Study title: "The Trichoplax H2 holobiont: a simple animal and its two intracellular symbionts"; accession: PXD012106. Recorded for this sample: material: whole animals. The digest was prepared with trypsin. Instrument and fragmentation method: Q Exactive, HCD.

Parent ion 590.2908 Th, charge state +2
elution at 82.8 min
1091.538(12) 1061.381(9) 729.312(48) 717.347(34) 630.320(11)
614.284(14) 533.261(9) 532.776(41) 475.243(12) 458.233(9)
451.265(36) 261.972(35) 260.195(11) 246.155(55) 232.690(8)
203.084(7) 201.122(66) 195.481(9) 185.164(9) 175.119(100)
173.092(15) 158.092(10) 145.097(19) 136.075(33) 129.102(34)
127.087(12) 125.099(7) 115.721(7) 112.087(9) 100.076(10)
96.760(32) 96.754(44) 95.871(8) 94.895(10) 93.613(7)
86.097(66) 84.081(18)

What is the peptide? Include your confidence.
DINRDDYLR
Posterior probability: 95%
Alternative assignments: none

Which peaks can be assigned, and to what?
175.119 y1, 451.265 y3, 532.776 y8^2, 614.284 b5, 729.312 b6, 158.092 y1-NH3, 201.122 a2, 86.097 Imm-L/I, 112.087 Imm-R-NH3, 136.075 Imm-Y

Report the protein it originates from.
Fibrinogen C-terminal domain-containing protein (TRIADDRAFT_59881, B3S6P7, Trichoplax adhaerens), residues 154 to 162.